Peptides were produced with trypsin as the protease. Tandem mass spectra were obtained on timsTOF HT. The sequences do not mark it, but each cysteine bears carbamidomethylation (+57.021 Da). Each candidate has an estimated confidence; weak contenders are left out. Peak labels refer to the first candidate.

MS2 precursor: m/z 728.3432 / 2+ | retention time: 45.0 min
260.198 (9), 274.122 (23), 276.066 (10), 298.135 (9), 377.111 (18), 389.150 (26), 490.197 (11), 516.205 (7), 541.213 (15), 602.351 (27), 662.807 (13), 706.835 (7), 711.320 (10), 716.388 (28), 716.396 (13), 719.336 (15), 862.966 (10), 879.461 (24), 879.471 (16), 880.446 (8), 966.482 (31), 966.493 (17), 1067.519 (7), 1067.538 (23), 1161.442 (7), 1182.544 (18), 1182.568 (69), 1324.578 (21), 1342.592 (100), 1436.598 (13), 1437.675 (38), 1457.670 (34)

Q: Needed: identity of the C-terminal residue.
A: Lysine (K)

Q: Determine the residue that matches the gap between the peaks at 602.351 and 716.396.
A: Here the gap is 114.045, a match for asparagine (N) with its residue mass of 114.043.

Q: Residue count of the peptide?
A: A total of 12 residues.

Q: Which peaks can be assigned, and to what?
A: 260.198 = y2 +LK; 602.351 = y5 +DQV; 716.396 = y6 +N; 879.461 = y7 +Y; 966.493 = y8 +S; 1067.538 = y9 +T; 1182.568 = y10 +D; 1342.592 = y11 +C; 274.122 = b2 +IC; 389.150 = b3 +D; 490.197 = b4 +T; 1324.578 = y11-18; 719.336 = precursor-18^2; 276.066 = internal CD; 377.111 = internal CDT

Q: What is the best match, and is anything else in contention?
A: ICDTSYNDQVLK (near certain, 99%)

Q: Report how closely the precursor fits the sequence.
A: We calculate m/z 728.3428, so the error is +0.5 ppm.